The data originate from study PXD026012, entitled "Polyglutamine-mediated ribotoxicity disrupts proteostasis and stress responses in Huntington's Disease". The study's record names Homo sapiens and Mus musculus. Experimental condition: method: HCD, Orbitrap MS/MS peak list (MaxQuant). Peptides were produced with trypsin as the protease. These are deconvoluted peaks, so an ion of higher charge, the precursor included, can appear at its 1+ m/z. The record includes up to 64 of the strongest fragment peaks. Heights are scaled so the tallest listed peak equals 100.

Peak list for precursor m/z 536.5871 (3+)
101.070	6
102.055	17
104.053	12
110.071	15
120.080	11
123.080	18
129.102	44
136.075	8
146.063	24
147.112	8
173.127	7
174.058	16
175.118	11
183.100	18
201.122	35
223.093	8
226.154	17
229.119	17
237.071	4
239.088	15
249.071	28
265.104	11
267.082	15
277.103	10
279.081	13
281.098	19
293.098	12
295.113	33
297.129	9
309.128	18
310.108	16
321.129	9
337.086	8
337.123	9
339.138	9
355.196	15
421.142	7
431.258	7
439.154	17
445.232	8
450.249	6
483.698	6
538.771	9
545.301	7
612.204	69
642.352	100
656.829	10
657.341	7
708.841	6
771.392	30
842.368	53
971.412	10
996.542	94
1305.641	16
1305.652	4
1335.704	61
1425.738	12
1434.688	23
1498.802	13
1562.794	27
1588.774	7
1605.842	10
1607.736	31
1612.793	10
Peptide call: [Acetyl]-MEGHDPKEPEQLR (99%)
Molecular formula: C67H106N20O24S | Calculated monoisotopic mass: 1606.7410 Da | Bonds covered: 8 of 12 | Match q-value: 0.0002 | Precursor neutral mass: 1606.739 Da
Explained peaks: y1 (175.118), y4 (545.301), y5 (642.352), y6 (771.392), y7^2 (450.249), y8 (996.542), y11 (1305.652), y12 (1434.688), b1 (174.058), b5 (612.204), b8^2 (483.698), y12-H2O^2 (708.841), a1 (146.063), precursor (1607.736), internal PKE (355.196), internal EGHD (439.154), Q immonium (101.070), E immonium (102.055), M immonium (104.053), H immonium (110.071)